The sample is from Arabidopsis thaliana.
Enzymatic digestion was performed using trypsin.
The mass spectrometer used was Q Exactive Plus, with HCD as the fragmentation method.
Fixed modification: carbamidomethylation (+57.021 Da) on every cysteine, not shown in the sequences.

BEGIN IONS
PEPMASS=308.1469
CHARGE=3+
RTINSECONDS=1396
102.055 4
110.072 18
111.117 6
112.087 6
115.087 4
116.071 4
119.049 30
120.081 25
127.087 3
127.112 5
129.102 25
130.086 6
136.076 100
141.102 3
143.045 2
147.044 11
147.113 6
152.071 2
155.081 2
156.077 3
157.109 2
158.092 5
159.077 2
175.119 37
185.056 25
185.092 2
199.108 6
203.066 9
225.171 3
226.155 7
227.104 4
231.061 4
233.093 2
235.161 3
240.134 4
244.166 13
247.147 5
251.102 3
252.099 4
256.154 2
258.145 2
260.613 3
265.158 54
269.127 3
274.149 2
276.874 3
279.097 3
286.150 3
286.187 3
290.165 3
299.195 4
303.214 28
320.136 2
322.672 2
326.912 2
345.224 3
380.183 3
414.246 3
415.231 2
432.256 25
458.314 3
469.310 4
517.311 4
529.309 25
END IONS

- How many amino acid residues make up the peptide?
  The peptide is 7 residues long.

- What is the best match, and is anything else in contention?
  * YDDPEKR 0.99

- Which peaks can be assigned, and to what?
  102.055 (imm E) | 112.087 (imm R-NH3) | 136.076 (imm Y) | 157.109 (y_1-H2O+) | 158.092 (y_1-NH3+) | 175.119 (y_1+) | 199.108 (PE-CO internal) | 203.066 (DD-CO internal) | 227.104 (PE internal) | 231.061 (DD internal) | 240.134 (EK-H2O internal) | 251.102 (a_2+) | 256.154 (y_4-H2O++) | 258.145 (EK internal) | 265.158 (y_4++) | 279.097 (b_2+) | 286.187 (y_2-NH3+) | 303.214 (y_2+) | 322.672 (y_5++) | 380.183 (y_6++) | 414.246 (y_3-H2O+) | 415.231 (y_3-NH3+) | 432.256 (y_3+) | 529.309 (y_4+)

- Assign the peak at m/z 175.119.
  m/z 175.119 is due to y_1+, that is, the last residue (R), charge 1+.

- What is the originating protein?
  NADH dehydrogenase [ubiquinone] iron-sulfur protein 3 (NAD9, Q95748), residues 157 to 163; the same sequence is also encoded elsewhere (other genes: 2).

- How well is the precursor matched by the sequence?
  The error is -0.4 ppm, given a calculated m/z of 308.1470.

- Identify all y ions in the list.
  y1, y2, y3, y4, y5 and y6.